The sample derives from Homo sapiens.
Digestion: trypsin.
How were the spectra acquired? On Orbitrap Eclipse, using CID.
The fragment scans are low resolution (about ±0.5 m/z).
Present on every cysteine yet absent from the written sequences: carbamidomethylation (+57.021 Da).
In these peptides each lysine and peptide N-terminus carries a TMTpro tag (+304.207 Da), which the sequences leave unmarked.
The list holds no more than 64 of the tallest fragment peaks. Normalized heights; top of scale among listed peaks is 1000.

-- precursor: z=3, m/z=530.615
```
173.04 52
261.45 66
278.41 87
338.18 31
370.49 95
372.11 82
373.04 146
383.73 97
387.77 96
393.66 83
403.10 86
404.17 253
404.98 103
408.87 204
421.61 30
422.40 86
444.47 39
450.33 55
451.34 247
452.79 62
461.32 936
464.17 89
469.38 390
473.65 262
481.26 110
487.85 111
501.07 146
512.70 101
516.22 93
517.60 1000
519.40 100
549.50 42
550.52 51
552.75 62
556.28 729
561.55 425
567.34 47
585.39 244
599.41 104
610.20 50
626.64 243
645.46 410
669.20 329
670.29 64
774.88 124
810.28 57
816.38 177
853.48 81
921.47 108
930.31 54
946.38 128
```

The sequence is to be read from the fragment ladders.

The precursor, m/z 530.615 with charge state 3+, has neutral mass 1588.823 Da.

The y ladder begins at 19.018 (water plus a proton) and is read from the C-terminus:
y2 338.18: +319.16 = a mass that would fit R + Y
y3 469.38: +131.20 = M
y4 556.28: +86.90 = S
y5 669.20: +112.92 = L/I
y6 816.38: +147.18 = maybe F, or M(+15.99)
Step from the final y ion to the whole peptide (MH+): 773.45 = residues left unassigned

The b ladder begins at 1.007 (a proton) and is read from the N-terminus:
b1 404.17: +403.16 = V with the terminal +304.21
b3 645.46: +241.29 = a mass that would fit L/I + Q
b5 921.47: +276.01 = a mass that would fit E + F, or E + M(+15.99), or L/I + Y

Across the two ladders, b 645.46 to the complement of y 816.38: 129.00 = E

Combined: V[241.29]E[147.18]LSM[319.16]. These steps give only the mass of each gap. I and L are not distinguished.

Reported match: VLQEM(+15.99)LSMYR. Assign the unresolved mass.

The gap of 241.29 is LQ, calculated 241.143.
The gap of 147.18 is M(+15.99), calculated 147.035.
The gap of 319.16 is YR, calculated 319.164.
The peptide's calculated mass is 1588.828 Da.

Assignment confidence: almost certain, 99%
Peak annotations:
ion	m/z
b6++ or b2	517.60
b5++	461.32
y4	556.28
b7++	561.55
b3	645.46
y3	469.38
y5	669.20
y7++	473.65
b1	404.17
y6++	408.87
y6	816.38
b5	921.47
y5 isotope	670.29
y2	338.18